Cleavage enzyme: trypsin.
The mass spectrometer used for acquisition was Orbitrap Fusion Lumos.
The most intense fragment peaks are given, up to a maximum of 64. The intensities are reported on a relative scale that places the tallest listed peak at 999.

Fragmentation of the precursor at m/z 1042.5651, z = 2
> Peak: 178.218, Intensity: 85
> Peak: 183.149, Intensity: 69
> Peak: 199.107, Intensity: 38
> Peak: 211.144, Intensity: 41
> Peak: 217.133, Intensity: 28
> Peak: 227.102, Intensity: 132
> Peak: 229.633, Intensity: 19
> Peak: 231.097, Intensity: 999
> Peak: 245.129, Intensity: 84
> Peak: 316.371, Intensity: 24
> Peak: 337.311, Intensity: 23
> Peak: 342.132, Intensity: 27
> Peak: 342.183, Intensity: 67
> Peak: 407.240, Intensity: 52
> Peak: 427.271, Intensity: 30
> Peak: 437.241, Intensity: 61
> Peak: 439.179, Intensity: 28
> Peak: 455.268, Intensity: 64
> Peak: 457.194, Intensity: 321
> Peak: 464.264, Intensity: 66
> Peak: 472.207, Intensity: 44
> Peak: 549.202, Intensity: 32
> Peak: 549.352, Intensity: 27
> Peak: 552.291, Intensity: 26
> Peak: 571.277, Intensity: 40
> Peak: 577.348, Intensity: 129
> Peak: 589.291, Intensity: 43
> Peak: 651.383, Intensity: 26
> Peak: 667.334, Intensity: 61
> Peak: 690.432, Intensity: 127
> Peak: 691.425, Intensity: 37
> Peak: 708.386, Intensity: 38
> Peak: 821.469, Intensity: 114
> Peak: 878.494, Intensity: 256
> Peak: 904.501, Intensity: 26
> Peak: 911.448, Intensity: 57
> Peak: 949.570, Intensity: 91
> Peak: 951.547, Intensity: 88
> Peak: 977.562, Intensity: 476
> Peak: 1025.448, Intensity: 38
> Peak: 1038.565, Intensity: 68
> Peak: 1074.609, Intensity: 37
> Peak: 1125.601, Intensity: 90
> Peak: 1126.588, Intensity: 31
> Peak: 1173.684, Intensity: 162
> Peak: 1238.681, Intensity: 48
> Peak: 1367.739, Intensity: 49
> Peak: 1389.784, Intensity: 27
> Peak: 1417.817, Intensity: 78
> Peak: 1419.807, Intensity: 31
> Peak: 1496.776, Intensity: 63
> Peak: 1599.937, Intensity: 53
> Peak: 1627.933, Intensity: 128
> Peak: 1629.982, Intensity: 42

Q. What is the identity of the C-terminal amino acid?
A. D = aspartate.

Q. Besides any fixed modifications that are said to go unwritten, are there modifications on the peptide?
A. No, none.

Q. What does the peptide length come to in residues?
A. Number of residues: 20.

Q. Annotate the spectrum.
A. 231.097 -> y2 | 977.562 -> b10 | 457.194 -> y4 | 878.494 -> b9 | 1173.684 -> b12 | 227.102 -> internal PE | 577.348 -> b6 | 1627.933 -> b16 | 690.432 -> b7 | 821.469 -> b8 | 949.570 -> a10 | 245.129 -> internal PF | 1417.817 -> b14 | 183.149 -> internal PI-CO | 342.183 -> internal PFP | 464.264 -> b5 | 455.268 -> internal PFPI | 437.241 -> internal PIPE | 667.334 -> y6 | 911.448 -> y8 | 407.240 -> b4 | 211.144 -> internal PI | 199.107 -> internal PE-CO | 1074.609 -> b11 | 439.179 -> y4-H2O | 217.133 -> internal PF-CO | 342.132 -> y3-H2O | 549.352 -> a6

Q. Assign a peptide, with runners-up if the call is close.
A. AVVHGILMGVPVPFPIPEPD
ID confidence: confident
Close rivals: none in contention

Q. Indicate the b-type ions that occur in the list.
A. b4, b5, b6, b7, b8, b9, b10, b11, b12, b14 and b16.

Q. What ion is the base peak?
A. The ion observed at m/z 231.097 is y2. It represents the last 2 residues (PD), charge 1+.